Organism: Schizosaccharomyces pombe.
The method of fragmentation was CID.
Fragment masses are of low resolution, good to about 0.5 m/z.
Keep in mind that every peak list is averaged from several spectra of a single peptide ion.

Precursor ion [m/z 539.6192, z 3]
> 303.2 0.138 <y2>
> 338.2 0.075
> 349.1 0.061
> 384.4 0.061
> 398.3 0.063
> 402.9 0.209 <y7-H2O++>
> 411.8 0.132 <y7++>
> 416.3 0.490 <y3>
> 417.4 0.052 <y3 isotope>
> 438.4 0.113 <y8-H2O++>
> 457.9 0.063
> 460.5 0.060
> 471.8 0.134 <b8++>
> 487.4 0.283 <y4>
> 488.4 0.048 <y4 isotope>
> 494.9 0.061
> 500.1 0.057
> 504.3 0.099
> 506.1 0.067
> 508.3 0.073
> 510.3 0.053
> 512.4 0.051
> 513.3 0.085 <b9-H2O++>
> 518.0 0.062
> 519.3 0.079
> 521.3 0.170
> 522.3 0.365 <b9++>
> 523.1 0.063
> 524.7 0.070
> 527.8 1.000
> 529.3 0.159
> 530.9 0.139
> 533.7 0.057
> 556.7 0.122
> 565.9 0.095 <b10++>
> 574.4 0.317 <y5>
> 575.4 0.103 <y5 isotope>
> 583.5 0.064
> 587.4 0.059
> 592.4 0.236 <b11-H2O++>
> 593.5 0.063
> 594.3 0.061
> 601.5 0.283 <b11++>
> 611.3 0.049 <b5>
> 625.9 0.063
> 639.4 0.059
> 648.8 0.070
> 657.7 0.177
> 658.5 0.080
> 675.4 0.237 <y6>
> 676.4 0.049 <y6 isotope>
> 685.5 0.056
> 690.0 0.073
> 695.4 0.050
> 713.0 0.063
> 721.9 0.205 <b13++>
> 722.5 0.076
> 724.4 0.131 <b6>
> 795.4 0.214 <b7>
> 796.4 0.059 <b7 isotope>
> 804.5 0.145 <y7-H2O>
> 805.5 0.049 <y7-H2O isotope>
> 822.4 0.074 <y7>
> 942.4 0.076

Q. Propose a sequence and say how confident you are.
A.
- GYKFDIAFTSALQR (0.99)

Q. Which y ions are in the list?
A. y2, y3, y4, y5, y6 and y7.

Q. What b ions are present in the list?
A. b5, b6, b7, b8, b9, b10, b11 and b13.